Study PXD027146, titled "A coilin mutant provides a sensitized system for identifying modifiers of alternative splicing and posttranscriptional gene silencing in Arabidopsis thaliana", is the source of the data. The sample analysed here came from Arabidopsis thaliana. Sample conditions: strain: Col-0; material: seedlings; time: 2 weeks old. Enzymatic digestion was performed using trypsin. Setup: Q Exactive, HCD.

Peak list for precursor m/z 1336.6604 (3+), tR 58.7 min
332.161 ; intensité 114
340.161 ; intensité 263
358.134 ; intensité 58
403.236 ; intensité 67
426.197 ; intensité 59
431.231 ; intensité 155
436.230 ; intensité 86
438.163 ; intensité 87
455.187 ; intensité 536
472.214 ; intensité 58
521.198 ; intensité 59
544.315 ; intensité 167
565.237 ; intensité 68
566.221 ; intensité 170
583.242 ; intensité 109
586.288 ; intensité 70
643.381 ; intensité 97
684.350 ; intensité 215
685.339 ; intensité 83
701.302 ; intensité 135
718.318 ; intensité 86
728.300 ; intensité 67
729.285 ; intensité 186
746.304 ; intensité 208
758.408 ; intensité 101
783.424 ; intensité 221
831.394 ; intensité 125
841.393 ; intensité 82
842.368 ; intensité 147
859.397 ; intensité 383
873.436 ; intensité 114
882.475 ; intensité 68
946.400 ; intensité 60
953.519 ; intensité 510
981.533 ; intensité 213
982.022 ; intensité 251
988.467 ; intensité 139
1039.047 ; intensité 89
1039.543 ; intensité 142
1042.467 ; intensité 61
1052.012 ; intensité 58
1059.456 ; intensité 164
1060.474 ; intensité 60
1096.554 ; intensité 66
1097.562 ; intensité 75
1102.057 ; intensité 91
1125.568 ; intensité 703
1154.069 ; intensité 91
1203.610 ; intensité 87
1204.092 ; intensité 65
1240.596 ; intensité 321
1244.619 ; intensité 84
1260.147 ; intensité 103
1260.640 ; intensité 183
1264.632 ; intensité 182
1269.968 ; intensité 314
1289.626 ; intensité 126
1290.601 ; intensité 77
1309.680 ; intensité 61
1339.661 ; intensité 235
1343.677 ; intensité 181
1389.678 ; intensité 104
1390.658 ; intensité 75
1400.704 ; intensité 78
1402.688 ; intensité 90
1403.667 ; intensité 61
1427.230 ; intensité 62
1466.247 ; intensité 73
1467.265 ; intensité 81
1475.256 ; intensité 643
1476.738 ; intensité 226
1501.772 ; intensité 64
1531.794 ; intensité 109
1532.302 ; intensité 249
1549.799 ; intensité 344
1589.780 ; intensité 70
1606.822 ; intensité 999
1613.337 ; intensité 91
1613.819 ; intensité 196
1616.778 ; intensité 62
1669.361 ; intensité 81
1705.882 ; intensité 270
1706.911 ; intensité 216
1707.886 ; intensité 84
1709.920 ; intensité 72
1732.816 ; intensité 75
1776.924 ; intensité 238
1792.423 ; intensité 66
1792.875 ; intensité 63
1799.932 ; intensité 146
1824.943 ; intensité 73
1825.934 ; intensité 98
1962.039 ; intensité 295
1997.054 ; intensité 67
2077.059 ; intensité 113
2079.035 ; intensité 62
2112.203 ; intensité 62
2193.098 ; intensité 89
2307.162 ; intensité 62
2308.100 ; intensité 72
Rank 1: AEPGANDQYLPSFVIVDDN(deam)GKAVGPIVDGDAVVTFNFR (confidence 0.98)
Modifications: deamidation on N19
Molecular formula: C180H271N45O59
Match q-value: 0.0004
Source protein: Probable 2,3-bisphosphoglycerate-independent phosphoglycerate mutase 2 (PGM2, Q9M9K1)
Protein positions: 250-287
Protein's organism: Arabidopsis thaliana
Precursor neutral mass: 4006.959 Da
Residues whose order the peaks leave open: A1-E2, P3-A5, N6-Q8, P11-F13, G20-K21, P25-I26, G29-D30, T34-F35, N36-R38
Labelled peaks: y3 436.230, y5 684.350, y6 783.424, y7 882.475, y8 953.519, y10 1125.568, y11 1240.596, y12 1339.661, y14 1549.799, y15 1606.822, y16 1705.882, y17 1776.924, y19 1962.039, y19++ 981.533, y20 2077.059, y20++ 1039.047, y21++ 1096.554, y22 2307.162, y22++ 1154.069, y23++ 1203.610, y24++ 1260.147, y25++ 1309.680, y28++ 1475.256, y29++ 1531.794, y30++ 1613.337, y36+++ 1269.968, b5 426.197, b9 946.400, b10 1059.456, y15-NH3 1589.780, y28-H2O++ 1466.247, b10-NH3 1042.467, internal-PSF 332.161, internal-PGAN 340.161, internal-NDQ 358.134, internal-PSFV 431.231, internal-PGAND 455.187, internal-NDQY 521.198, internal-PSFVI 544.315, internal-PSFVIV 643.381, y20++ M+1 1039.543, y24++ M+1 1260.640, y29++ M+1 1532.302